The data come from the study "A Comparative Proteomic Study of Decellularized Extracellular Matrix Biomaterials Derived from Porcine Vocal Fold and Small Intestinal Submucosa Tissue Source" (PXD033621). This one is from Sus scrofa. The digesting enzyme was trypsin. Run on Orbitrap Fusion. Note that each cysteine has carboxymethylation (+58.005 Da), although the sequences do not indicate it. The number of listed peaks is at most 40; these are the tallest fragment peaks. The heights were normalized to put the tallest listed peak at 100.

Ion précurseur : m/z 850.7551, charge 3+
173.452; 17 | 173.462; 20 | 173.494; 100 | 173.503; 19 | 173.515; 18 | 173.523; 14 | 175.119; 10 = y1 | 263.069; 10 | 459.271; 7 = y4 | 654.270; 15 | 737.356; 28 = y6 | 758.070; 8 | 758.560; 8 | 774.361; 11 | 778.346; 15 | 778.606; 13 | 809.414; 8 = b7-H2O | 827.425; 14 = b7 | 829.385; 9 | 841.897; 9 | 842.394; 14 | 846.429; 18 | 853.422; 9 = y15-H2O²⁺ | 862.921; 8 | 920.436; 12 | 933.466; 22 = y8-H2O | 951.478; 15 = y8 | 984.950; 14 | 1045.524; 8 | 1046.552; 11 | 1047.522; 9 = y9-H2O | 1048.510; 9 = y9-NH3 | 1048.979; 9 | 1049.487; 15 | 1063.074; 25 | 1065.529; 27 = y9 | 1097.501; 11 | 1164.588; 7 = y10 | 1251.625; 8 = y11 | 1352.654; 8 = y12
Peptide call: VTELQQQPLCTSVNTIYDNAVR (good, 90%)
Intensity explained: 30%; Precursor neutral mass: 2549.243 Da